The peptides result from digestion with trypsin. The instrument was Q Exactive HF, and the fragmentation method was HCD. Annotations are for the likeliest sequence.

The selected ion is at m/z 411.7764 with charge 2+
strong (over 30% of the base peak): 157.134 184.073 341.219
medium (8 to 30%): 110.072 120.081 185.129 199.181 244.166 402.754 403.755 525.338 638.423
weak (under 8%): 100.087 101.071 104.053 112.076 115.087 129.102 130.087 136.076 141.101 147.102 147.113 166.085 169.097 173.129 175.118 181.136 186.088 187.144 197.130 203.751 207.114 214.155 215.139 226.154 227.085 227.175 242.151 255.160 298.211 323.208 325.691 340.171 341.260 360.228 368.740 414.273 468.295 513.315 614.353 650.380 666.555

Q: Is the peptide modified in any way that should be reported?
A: No, nothing to report.

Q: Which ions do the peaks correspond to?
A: 341.219 = y3, 157.134 = a2, 185.129 = b2, 638.423 = y6, 244.166 = y2, 525.338 = y5, 147.113 = y1, 129.102 = y1-H2O, 323.208 = y3-H2O, 226.154 = y2-H2O, 298.211 = b3, 130.087 = y1-NH3

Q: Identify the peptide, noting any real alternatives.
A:
1) ALIIAPPK	98%